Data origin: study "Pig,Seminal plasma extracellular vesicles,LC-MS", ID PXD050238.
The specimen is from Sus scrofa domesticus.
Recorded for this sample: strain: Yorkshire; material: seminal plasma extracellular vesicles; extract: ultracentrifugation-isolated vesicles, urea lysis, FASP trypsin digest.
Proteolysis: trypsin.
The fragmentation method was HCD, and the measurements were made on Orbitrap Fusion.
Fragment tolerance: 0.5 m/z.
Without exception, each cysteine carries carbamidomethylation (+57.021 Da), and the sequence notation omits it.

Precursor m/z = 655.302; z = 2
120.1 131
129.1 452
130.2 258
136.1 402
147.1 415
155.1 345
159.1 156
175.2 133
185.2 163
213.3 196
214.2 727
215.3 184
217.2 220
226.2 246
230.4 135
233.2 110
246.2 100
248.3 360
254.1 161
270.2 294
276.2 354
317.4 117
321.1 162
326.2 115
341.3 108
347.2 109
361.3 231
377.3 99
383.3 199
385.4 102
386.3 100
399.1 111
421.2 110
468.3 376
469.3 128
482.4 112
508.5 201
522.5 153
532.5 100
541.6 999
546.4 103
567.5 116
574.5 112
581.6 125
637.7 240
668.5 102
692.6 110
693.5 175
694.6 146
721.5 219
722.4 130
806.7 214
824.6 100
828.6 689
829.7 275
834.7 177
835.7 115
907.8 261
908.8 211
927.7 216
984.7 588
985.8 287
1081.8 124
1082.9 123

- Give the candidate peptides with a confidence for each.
  (+42.01)-ADPGVCCFITK [near certain, 99%]

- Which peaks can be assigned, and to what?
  [(147.1, "y1"), (248.3, "y2"), (361.3, "y3"), (508.5, "y4"), (668.5, "y5"), (828.6, "y6"), (927.7, "y7"), (984.7, "y8"), (1081.8, "y9"), (541.6, "y9^2"), (326.2, "b3"), (383.3, "b4"), (482.4, "b5"), (129.1, "y1-H2O"), (230.4, "y2-H2O"), (120.1, "Imm-F"), (829.7, "y6 M+1"), (985.8, "y8 M+1")]

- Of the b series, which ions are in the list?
  b3, b4 and b5.

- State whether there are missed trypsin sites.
  No missed cleavages.

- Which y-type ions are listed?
  y1, y2, y3, y4, y5, y6, y7, y8 and y9.